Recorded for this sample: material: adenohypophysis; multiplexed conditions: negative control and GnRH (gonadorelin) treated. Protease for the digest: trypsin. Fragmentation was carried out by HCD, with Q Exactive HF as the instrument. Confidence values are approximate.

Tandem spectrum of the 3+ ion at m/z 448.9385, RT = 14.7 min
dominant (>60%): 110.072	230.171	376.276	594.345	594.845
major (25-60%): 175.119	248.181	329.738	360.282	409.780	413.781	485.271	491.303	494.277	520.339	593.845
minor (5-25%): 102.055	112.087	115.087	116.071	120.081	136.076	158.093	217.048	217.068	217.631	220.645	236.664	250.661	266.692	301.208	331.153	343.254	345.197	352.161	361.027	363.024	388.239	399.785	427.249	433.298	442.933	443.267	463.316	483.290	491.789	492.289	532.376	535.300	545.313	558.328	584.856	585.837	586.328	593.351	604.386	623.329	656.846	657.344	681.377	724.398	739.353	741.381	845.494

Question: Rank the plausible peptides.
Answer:
  (tmt)-NRPGSLDK(tmt) 0.98

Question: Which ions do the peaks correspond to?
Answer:
- 112.087: Imm-R-NH3
- 230.171: intact tag
- 250.661: b2++
- 376.276: y1
- 442.933: precursor-H2O+++
- 443.267: precursor-NH3+++
- 483.290: b2-NH3
- 485.271: b7++
- 491.303: y2
- 604.386: y3
- 724.398: b5-NH3
- 845.494: y6

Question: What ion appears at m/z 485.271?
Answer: The peak at m/z 485.271 is b7++: the first 7 residues (NRPGSLD), charge 2+.

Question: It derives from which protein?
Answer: Enhancer trap locus 4 (Etl4, A0A8I6GEH8), residues 1805 to 1812.

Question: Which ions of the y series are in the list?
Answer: y1, y2, y3 and y6.